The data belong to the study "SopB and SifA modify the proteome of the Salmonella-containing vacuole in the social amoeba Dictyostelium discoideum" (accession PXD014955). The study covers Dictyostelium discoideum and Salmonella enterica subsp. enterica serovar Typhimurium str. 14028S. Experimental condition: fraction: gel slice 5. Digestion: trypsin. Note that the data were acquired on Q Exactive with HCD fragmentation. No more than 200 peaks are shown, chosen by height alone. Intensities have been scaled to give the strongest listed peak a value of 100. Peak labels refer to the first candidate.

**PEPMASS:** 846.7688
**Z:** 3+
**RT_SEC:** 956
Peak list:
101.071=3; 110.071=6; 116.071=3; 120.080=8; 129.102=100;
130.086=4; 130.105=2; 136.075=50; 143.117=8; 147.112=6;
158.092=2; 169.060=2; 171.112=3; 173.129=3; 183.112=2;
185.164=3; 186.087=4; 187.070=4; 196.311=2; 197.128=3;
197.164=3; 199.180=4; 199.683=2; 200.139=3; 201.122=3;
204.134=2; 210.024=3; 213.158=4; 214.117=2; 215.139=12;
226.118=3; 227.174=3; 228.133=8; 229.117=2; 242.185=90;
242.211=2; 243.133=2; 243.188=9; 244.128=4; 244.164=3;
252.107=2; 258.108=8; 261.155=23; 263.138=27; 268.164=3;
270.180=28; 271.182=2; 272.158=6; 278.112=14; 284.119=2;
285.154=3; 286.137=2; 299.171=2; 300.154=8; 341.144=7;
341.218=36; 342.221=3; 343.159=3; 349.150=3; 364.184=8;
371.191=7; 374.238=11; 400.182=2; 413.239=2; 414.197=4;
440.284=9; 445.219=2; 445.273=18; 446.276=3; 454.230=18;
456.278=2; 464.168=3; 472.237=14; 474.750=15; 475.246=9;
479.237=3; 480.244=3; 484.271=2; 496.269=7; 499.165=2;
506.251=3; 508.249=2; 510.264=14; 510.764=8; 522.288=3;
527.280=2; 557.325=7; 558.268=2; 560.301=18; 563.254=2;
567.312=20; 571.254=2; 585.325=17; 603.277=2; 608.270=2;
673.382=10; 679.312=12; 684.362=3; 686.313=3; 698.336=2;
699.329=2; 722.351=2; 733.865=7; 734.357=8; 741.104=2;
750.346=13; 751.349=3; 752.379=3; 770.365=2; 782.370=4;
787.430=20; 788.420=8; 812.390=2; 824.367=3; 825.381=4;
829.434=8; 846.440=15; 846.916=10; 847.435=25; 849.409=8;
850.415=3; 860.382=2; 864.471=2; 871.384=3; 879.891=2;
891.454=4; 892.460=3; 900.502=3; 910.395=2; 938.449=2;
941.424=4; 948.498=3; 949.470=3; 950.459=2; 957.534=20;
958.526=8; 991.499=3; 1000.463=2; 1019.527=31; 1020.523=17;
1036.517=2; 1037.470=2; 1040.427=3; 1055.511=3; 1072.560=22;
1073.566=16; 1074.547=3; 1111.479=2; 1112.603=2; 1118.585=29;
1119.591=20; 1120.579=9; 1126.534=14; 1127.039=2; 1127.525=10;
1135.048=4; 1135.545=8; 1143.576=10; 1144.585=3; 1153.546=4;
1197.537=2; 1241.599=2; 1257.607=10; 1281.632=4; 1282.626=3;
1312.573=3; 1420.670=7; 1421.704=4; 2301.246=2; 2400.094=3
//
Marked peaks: 110.071 immonium H | 129.102 a1 | 130.086 y1-NH3 | 130.105 a1 M+1 | 136.075 immonium Y | 143.117 int(AV-CO) | 147.112 y1 | 158.092 int(NA-CO) | 171.112 int(AV) | 186.087 int(NA) | 187.070 int(AD) | 200.139 int(LN-CO) | 201.122 int(ID-CO) | 228.133 int(LN) | 229.117 int(ID) | 242.185 a2 | 243.188 a2 M+1 | 244.128 y2-NH3 | 252.107 int(HN) | 261.155 y2 | 263.138 int(VY) | 270.180 b2 | 271.182 b2 M+1 | 278.112 int(YN) | 285.154 int(GLN) | 286.137 int(DGL) | 299.171 int(ALN) | 300.154 int(VAE) | 341.218 b3 | 342.221 b3 M+1 | 343.159 int(NID) | 349.150 int(YNA) | 371.191 int(AVAE) | 374.238 y3 | 400.182 int(DGLN) | 413.239 int(IDAL) | 414.197 int(NIDA) | 440.284 b4 | 445.273 y4 | 446.276 y4 M+1 | 474.750 b9^2 | 510.264 b10^2 | 510.764 b10^2 M+1 | 560.301 y5 | 673.382 y6 | 733.865 b14^2 | 782.370 b15-H2O^2 | 787.430 y7 | 891.454 b8 | 892.460 b8 M+1 | 900.502 y8 | 948.498 b9 | 957.534 y9 | 1019.527 b10 | 1020.523 b10 M+1 | 1055.511 y10-NH3 | 1072.560 y10 | 1073.566 y10 M+1 | 1118.585 b11 | 1119.591 b11 M+1 | 1126.534 y22-NH3^2 | 1127.039 y22-NH3^2 M+1 | 1135.048 y22^2 | 1135.545 y22^2 M+1 | 1143.576 y11 | 1144.585 y11 M+1 | 1281.632 b12 | 1282.626 b12 M+1
Candidate peptides:
  (+57.02)-VIAVAEHNGAVYNADGLNIDALNK - likely
Measured neutral mass: 2537.285 Da